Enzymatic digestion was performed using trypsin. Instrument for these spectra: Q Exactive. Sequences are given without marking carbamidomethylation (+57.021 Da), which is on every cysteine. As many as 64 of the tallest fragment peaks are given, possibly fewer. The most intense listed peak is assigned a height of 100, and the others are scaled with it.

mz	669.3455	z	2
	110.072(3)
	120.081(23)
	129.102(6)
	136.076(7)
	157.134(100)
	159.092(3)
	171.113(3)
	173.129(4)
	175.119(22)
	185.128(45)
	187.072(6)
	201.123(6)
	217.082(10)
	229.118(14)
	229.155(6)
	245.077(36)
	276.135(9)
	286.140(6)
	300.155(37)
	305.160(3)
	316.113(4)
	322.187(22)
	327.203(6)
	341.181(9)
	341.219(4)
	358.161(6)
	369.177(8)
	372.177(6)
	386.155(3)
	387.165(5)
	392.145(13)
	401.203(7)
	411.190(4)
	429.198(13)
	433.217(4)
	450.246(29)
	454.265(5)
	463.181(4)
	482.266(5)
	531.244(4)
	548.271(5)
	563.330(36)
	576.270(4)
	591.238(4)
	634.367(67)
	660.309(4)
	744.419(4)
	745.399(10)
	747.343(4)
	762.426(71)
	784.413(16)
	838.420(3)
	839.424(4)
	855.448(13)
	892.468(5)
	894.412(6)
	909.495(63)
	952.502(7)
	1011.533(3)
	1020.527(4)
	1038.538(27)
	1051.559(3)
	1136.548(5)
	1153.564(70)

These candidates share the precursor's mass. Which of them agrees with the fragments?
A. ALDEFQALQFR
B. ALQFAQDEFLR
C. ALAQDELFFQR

The peptide is ALDEFQALQFR (A). Matched b and y ions stand at 13 for A, 3 for B and 4 for C.

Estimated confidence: 0.99
Fragment matches:
y1 +R	175.119
y2 +F	322.187
y3 +Q	450.246
y4 +L	563.330
y5 +A	634.367
y6 +Q	762.426
y7 +F	909.495
y8 +E	1038.538
y9 +D	1153.564
b2 +AL	185.128
b3 +D	300.155
b4 +E	429.198
b5 +F	576.270
y2-NH3	305.160
y3-NH3	433.217
y6-NH3	745.399
y7-NH3	892.468
y8-H2O	1020.527
y9-NH3	1136.548
b4-H2O	411.190
a2	157.134
a4	401.203
a5	548.271
internal LD-CO	201.123
internal DE-CO	217.082
internal LD	229.118
internal DE	245.077
internal FQ	276.135
internal LDE	358.161
internal DEF	392.145
immonium F	120.081